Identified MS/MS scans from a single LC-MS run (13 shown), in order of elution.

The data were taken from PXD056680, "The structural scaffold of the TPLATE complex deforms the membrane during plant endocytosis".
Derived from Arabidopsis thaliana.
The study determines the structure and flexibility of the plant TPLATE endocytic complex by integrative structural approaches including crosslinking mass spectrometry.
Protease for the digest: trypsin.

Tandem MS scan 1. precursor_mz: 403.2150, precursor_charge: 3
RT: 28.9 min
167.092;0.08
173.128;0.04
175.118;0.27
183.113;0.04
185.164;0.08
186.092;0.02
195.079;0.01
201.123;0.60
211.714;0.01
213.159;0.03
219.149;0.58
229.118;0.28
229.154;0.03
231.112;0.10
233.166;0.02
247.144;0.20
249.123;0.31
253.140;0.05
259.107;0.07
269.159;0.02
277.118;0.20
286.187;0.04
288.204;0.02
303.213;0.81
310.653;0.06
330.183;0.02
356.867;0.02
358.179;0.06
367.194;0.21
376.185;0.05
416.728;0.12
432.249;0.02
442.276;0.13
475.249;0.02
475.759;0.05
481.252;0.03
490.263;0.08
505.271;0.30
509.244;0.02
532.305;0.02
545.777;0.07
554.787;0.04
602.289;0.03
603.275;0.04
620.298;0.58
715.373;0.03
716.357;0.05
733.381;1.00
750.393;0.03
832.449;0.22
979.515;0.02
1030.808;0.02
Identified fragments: 175.118 y1, 303.213 y2, 505.271 y4, 253.140 y4++, 620.298 y5, 310.653 y5++, 733.381 y6, 367.194 y6++, 832.449 y7, 416.728 y7++, 979.515 y8, 490.263 y8++, 554.787 y9++, 229.118 b2, 376.185 b3, 475.249 b4, 286.187 y2-NH3, 602.289 y5-H2O, 603.275 y5-NH3, 715.373 y6-H2O, 716.357 y6-NH3, 545.777 y9-H2O++, 358.179 b3-H2O, 201.123 a2, 185.164 VL-CO internal, 213.159 VL internal, 219.149 FV-CO internal, 247.144 FV internal, 249.123 EF-CO internal, 259.107 EF-H2O internal, 277.118 EF internal
Call: VEFVLDSDKR
Match probability: 0.99

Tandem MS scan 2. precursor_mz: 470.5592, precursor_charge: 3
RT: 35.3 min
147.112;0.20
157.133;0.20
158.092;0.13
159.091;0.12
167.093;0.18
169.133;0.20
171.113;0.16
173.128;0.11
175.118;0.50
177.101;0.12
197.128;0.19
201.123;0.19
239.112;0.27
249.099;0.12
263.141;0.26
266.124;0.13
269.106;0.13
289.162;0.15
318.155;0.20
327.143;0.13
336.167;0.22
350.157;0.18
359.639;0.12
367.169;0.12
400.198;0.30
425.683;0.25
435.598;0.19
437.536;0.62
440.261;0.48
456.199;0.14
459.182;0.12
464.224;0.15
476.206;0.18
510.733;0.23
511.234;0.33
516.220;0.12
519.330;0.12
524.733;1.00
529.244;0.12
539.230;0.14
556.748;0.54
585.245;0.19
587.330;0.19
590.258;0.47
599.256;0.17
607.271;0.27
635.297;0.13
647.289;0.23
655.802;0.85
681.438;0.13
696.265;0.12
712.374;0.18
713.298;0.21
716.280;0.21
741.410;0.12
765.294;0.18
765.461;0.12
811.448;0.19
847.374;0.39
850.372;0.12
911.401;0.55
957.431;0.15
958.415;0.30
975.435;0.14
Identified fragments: 263.141 y2, 400.198 y3, 529.244 y4, 367.169 y6++, 847.374 y8, 975.435 y9, 556.748 y10++, 607.271 y11++, 655.802 y12++, 437.536 y12+++, 197.128 b2, 511.234 y4-H2O, 957.431 y9-H2O, 958.415 y9-NH3, 647.289 y12-NH3++, 169.133 a2, 318.155 PTH-H2O internal, 336.167 PTH internal, 464.224 PTHQ internal
Call: VPTHQGGGFEHML
Match probability: 0.99

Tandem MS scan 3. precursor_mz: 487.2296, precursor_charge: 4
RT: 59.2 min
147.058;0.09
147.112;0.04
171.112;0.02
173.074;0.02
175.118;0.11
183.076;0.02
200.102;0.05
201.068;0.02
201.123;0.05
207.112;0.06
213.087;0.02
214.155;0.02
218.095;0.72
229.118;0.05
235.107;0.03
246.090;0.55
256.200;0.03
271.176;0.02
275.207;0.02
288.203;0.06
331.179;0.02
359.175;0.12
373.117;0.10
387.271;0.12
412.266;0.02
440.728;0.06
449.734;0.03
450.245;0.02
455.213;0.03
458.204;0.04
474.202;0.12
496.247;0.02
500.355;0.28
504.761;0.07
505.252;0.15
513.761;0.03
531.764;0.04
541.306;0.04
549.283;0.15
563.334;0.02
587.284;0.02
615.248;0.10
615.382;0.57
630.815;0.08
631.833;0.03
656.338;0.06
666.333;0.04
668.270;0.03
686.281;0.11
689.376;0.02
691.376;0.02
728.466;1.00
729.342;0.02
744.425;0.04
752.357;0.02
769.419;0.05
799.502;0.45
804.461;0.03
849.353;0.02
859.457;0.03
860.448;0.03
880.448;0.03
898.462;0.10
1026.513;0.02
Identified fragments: 147.112 y1, 275.207 y2, 412.266 y3, 541.306 y4, 656.338 y5, 769.419 y6, 898.462 y7, 449.734 y7++, 1026.513 y8, 513.761 y8++, 549.283 y9++, 630.815 y10++, 666.333 y11++, 373.117 b3, 615.248 b5, 686.281 b6, 849.353 b7, 880.448 y7-H2O, 440.728 y7-H2O++, 504.761 y8-H2O++, 505.252 y8-NH3++, 668.270 b6-H2O, 455.213 PDLE internal
Call: C(cam)PDLEAYAQEIDEHKK
Match probability: 0.99

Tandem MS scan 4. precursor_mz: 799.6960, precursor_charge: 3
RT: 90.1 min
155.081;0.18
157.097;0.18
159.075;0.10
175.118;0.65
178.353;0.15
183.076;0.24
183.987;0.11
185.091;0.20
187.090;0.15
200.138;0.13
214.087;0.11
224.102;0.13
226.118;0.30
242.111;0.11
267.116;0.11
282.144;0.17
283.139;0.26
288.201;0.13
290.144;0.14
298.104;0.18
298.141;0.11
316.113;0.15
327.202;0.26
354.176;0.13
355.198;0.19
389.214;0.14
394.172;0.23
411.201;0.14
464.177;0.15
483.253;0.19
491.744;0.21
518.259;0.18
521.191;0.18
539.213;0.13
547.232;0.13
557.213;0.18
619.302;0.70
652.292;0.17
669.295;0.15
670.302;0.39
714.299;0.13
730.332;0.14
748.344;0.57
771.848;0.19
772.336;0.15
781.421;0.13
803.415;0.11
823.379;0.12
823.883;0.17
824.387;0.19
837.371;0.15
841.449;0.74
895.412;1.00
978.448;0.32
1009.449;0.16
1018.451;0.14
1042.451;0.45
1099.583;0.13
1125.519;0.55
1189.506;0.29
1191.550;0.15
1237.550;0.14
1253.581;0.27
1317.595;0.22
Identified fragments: 175.118 y1, 290.144 y2, 389.214 y3, 518.259 y4, 619.302 y5, 748.344 y6, 895.412 y7, 1042.451 y8, 1189.506 y9, 1317.595 y10, 771.848 y12++, 316.113 b3, 557.213 b6, 670.302 b7, 730.332 y6-H2O, 978.448 y8-CH4SO, 1253.581 y10-CH4SO, 1125.519 y20-H2O++, 183.076 b2-H2O, 298.104 b3-H2O, 539.213 b6-H2O, 652.292 b7-H2O, 837.371 b9-H2O, 155.081 GP internal, 157.097 PS-CO internal, 185.091 PS internal, 224.102 PSG-H2O internal, 226.118 PQ internal, 242.111 PSG internal, 283.139 QGP internal, 354.176 PQQ internal, 355.198 PSGI internal, 483.253 PSGIQ internal
Call: EADPSGIQGPQQFM(ox)FETEVDR
Match probability: 0.99

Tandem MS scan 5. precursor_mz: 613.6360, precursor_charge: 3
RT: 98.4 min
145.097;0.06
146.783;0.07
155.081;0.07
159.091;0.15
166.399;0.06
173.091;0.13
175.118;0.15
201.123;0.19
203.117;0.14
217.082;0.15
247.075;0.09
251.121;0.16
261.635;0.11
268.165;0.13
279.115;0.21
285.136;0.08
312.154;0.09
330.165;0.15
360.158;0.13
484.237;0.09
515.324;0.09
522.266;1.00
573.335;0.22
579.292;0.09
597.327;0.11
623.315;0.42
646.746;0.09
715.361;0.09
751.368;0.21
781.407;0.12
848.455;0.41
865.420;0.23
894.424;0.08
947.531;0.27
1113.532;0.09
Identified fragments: 175.118 y1, 522.266 y4, 261.635 y4++, 623.315 y5, 751.368 y6, 865.420 y7, 173.091 b2, 155.081 b2-H2O, 268.165 b3-H2O, 484.237 b5-H2O, 597.327 b6-H2O, 145.097 a2, 201.123 IS internal, 217.082 SE internal, 247.075 MD internal, 312.154 ISE-H2O internal, 330.165 ISE internal, 360.158 IMD internal
Call: ATISEIMDLNQTPSYR
Match probability: 0.90

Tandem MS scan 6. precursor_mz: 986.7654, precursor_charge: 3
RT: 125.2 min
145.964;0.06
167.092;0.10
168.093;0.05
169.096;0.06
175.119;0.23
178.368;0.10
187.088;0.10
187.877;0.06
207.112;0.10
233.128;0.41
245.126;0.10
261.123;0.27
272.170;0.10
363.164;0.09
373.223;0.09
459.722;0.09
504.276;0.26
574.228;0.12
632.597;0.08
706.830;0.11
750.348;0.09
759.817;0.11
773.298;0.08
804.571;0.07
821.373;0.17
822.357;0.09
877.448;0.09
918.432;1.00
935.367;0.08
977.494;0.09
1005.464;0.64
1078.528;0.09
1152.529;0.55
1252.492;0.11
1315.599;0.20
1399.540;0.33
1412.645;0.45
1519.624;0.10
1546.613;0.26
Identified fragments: 175.119 y1, 504.276 y4, 750.348 y6, 821.373 y7, 918.432 y8, 459.722 y8++, 1005.464 y9, 1152.529 y10, 1315.599 y11, 1412.645 y12, 706.830 y12++, 363.164 b3, 1399.540 b12, 1546.613 b13, 1252.492 b11-H2O, 207.112 a2, 169.096 PA internal, 233.128 PY-CO internal, 245.126 FP internal, 261.123 PY internal
Call: FSQAYDNHGSYEFPYFSPAMDETVR
Match probability: 0.90

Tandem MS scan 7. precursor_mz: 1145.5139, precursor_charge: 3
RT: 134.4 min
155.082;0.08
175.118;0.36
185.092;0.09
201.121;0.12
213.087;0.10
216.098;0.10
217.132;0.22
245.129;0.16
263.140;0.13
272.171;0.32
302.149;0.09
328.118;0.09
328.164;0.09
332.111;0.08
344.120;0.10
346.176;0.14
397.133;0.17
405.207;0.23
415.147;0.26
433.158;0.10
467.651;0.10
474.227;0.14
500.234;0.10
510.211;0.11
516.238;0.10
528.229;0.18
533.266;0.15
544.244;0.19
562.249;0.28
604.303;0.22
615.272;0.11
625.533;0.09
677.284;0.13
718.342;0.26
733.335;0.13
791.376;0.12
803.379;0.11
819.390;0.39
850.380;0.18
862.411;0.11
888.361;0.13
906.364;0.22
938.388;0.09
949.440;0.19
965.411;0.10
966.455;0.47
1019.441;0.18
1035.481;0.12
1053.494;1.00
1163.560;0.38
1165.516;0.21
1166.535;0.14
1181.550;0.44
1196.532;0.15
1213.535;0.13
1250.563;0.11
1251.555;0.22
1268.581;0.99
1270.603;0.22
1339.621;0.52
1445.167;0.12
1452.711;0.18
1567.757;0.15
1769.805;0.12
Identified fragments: 175.118 y1, 405.207 y3, 533.266 y4, 604.303 y5, 718.342 y6, 819.390 y7, 966.455 y8, 1053.494 y9, 1181.550 y10, 1268.581 y11, 1339.621 y12, 1452.711 y13, 1567.757 y14, 1769.805 y16, 1445.167 y27++, 433.158 b4, 906.364 b9, 1019.441 b10, 516.238 y4-NH3, 949.440 y8-NH3, 1035.481 y9-H2O, 1163.560 y10-H2O, 1250.563 y11-H2O, 1251.555 y11-NH3, 213.087 b2-H2O, 328.118 b3-H2O, 415.147 b4-H2O, 528.229 b5-H2O, 615.272 b6-H2O, 888.361 b9-H2O, 201.121 SL internal, 216.098 SQ internal, 217.132 PF-CO internal, 245.129 PF internal, 328.164 PFT-H2O internal, 346.176 PFT internal, 562.249 PFTTD internal
Call: ETDSLSSDAIASEDPFTTDLASQSFTNAQTER
Match probability: 0.99

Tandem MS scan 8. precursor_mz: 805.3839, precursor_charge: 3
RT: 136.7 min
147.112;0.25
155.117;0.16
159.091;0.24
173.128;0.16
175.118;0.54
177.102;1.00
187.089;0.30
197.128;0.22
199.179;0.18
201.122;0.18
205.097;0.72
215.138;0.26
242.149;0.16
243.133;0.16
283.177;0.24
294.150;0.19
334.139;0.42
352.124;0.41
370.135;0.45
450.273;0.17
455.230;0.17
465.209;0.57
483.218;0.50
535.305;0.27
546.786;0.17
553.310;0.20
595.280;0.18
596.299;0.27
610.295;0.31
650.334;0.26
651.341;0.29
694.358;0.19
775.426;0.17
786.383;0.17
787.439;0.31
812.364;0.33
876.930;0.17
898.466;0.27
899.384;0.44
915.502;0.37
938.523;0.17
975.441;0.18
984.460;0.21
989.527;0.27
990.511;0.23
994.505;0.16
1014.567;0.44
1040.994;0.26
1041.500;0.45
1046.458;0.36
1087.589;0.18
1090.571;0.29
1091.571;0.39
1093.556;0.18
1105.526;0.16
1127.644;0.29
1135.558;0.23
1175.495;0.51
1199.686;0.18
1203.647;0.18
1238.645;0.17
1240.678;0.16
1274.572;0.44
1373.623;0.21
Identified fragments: 175.118 y1, 610.295 y5, 812.364 y7, 899.384 y8, 1046.458 y9, 1175.495 y10, 1274.572 y11, 1373.623 y12, 984.460 y18++, 1040.994 y19++, 1105.526 y20++, 205.097 b2, 334.139 b3, 1041.500 b10, 465.209 y4-NH3, 975.441 y18-H2O++, 187.089 b2-H2O, 177.102 a2, 173.128 LS-CO internal, 201.122 LS internal, 215.138 EL-CO internal, 242.149 IAG internal, 243.133 EL internal
Call: GFELSEIAGHVVEFSSDQYGSR
Match probability: 0.99

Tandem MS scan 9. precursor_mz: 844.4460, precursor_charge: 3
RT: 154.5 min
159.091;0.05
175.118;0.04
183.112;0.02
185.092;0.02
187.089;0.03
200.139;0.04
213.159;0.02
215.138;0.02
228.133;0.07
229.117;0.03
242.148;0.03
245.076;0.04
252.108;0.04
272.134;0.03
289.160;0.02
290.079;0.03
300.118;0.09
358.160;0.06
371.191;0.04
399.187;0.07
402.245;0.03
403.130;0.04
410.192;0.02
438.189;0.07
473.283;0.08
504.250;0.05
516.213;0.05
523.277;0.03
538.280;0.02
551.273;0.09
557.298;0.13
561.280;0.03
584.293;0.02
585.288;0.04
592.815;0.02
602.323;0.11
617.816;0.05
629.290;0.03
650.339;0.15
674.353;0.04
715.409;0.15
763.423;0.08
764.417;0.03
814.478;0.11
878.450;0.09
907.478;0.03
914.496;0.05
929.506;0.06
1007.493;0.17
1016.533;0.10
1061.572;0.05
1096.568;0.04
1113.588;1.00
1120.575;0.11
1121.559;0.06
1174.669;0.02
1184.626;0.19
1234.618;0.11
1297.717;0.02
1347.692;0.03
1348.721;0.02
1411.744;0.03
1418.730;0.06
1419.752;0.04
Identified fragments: 175.118 y1, 289.160 y2, 402.245 y3, 473.283 y4, 602.323 y5, 715.409 y6, 814.478 y7, 929.506 y8, 1016.533 y9, 1113.588 y10, 557.298 y10++, 1184.626 y11, 592.815 y11++, 1297.717 y12, 1411.744 y13, 252.108 b3, 438.189 b4, 551.273 b5, 650.339 b6, 763.423 b7, 878.450 b8, 1007.493 b9, 504.250 b9++, 1120.575 b10, 1234.618 b11, 617.816 b11++, 1347.692 b12, 674.353 b12++, 1418.730 b13, 272.134 y2-NH3, 1096.568 y10-NH3, 410.192 a4, 523.277 a5, 185.092 PS internal, 200.139 LN-CO internal, 213.159 IV internal, 228.133 LN internal, 229.117 LD internal, 245.076 DE internal, 300.118 PSD internal, 358.160 LDE internal, 399.187 PSDV internal, 159.091 W immonium
Call: GGHWIVLDELNLAPSDVLEALNR
Match probability: 0.99

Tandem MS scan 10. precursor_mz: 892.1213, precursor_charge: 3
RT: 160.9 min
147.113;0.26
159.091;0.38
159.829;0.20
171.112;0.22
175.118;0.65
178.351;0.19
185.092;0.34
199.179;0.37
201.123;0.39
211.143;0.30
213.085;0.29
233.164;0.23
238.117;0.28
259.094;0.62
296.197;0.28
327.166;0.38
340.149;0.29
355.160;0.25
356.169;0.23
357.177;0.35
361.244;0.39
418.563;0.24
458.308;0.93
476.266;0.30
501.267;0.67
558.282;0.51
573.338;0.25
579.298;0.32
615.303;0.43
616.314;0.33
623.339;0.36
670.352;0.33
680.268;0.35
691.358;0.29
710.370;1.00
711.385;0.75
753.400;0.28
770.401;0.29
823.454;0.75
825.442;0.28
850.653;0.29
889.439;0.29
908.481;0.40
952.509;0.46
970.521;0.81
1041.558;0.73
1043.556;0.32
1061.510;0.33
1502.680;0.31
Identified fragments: 147.113 y1, 361.244 y3, 476.266 y4, 623.339 y5, 710.370 y6, 823.454 y7, 970.521 y8, 1041.558 y9, 201.123 b2, 558.282 b5, 1061.510 b9, 952.509 y8-H2O, 357.177 EIN internal
Call: LSVEEINEFIGSDSLAFLSFDTLK
Match probability: 0.90

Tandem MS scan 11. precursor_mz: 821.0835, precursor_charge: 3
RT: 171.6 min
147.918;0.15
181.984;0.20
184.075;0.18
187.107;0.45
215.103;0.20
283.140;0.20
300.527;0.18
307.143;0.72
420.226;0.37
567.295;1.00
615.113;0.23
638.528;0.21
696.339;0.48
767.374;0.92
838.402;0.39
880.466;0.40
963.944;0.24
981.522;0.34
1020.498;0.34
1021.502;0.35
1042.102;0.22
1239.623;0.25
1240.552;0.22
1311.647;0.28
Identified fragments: 307.143 y2, 420.226 y3, 567.295 y4, 696.339 y5, 767.374 y6, 880.466 y7, 215.103 b2, 838.402 b8, 1020.498 b10-H2O, 1021.502 b10-NH3, 187.107 a2, 283.140 NPA internal
Call: DVNNPANLLSIAEETLAEFLC(cam)K
Match probability: 0.90

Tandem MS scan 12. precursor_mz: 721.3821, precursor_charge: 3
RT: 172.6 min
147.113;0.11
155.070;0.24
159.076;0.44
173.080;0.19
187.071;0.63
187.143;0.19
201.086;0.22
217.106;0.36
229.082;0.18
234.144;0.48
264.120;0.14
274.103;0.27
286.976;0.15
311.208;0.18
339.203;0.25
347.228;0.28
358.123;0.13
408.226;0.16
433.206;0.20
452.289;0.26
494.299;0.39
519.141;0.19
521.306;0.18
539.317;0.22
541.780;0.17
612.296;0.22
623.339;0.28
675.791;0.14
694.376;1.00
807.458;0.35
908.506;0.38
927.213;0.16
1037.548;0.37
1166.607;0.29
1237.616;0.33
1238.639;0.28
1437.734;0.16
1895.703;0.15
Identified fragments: 147.113 y1, 234.144 y2, 347.228 y3, 494.299 y4, 623.339 y5, 694.376 y6, 807.458 y7, 908.506 y8, 1037.548 y9, 1437.734 y13, 187.071 b2, 274.103 b3, 612.296 b7, 159.076 a2, 201.086 AE internal, 339.203 PAGL internal, 452.289 PAGLL internal, 539.317 PAGLLS internal
Call: DASPAGLLSIAEETLAEFLSK
Match probability: 0.99

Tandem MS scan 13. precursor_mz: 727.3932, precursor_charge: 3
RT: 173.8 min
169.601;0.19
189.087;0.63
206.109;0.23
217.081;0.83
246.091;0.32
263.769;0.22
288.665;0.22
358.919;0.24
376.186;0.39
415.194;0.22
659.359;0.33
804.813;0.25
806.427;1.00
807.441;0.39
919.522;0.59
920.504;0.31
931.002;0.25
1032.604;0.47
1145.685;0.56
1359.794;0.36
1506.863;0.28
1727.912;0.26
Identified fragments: 659.359 y5, 806.427 y6, 919.522 y7, 1032.604 y8, 1145.685 y9, 1359.794 y11, 1506.863 y12, 217.081 b2, 189.087 a2, 246.091 MN internal, 376.186 LFD internal
Call: SEMNVLFDVLLIFLFHSR
Match probability: 0.90